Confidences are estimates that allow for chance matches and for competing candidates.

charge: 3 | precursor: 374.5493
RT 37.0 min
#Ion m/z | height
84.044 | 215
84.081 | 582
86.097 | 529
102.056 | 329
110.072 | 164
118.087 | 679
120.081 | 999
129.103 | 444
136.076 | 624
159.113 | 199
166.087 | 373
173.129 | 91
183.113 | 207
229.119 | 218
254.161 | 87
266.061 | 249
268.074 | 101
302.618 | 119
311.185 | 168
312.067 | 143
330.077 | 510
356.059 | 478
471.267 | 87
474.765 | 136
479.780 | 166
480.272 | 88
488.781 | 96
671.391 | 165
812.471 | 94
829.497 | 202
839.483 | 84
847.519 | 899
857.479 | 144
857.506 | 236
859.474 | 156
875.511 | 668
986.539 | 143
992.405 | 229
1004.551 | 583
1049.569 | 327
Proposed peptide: REKKFSVEV, strong, 90%
Mods: none
Molecular formula: C50H84N14O15
Monoisotopic mass: 1120.6241 Da
Intensity explained: 49%
Backbone bonds with an ion: 2 of 8
Fragment assignments:
mz,ion
84.044,immonium E-H2O
84.081,immonium K-NH3
102.056,immonium E
118.087,y1
120.081,immonium F
229.119,y2-H2O
474.765,y8-NH3^2
671.391,b5-H2O
847.519,a7
857.506,b7-H2O
875.511,b7
986.539,b8-H2O
1004.551,b8

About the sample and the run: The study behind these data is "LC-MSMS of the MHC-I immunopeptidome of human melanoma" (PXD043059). Sample from Homo sapiens. Sample details: extract: MHC class I immunoprecipitated peptides. Keep in mind that nobody digested this sample with a protease before measuring it. Tandem mass spectra were obtained on orbitrap.